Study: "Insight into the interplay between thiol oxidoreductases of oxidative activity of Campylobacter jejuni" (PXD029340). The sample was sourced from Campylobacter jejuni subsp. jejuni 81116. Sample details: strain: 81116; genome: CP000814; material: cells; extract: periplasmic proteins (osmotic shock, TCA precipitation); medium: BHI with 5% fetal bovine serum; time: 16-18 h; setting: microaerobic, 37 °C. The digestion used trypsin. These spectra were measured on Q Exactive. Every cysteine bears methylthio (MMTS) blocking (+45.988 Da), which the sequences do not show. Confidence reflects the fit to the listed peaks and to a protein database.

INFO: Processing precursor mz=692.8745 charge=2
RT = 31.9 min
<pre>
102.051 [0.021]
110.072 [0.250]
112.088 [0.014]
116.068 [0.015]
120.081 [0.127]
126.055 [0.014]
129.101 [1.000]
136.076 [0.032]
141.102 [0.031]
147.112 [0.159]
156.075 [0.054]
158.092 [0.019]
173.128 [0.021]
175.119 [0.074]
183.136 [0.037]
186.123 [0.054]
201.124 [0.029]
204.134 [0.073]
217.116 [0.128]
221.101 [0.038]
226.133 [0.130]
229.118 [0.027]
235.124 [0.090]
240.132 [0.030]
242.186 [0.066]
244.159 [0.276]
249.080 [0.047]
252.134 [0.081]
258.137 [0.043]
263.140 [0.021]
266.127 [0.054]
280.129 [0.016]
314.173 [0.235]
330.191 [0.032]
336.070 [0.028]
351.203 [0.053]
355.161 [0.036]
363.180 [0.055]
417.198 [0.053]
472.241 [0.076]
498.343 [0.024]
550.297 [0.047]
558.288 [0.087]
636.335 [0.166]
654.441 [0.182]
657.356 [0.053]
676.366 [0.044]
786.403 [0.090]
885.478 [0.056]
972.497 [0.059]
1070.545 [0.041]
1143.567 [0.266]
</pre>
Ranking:
1. LKGNSVEVGADAPK | 0.99
Share of listed intensity explained: 44%
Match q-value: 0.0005
Protein's organism: Campylobacter jejuni
Observed mass: 1383.734 Da
Peak annotations:
ion	m/z
y1	147.112
y6	558.288
y7	657.356
y8	786.403
y9	885.478
y10	972.497
y12	1143.567
y13(2+)	636.335
b2	242.186
b11	1070.545
y1-18	129.101
int(ADAP)	355.161